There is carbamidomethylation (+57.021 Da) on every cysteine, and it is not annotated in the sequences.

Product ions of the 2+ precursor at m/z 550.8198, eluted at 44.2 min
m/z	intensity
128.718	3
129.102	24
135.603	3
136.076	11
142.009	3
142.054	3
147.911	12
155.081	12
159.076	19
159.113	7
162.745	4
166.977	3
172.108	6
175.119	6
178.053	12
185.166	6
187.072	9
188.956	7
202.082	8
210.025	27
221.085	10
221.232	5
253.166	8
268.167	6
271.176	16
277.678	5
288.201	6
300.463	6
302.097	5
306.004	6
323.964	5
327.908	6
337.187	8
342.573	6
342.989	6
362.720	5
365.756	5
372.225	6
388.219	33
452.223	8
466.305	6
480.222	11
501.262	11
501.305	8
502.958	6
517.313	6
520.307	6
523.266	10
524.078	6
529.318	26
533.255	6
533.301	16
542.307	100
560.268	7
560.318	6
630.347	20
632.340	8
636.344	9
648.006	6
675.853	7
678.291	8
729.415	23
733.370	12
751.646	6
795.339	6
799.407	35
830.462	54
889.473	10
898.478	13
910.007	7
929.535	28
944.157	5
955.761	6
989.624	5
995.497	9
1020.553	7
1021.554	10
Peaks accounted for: y1-H2O 129.102 | b2-H2O 253.166 | b2 271.176 | b3 372.225 | y4 388.219 | y5 501.305 | parent-NH3++ 542.307 | y6 630.347 | y7 729.415 | y8 830.462 | y9 929.535
Proposed peptides: {"K(+43.01)VTVELPSGK": "more likely than not", "(+43.01)-KVTVELPSGK": "less likely"}
Too few site-determining ions to place the modification firmly.
Measured neutral mass: 1099.625 Da

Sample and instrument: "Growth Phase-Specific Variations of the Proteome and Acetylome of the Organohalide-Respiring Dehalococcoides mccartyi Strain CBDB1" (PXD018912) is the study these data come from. The sample analysed here came from Dehalococcoides mccartyi CBDB1. The digestion used trypsin.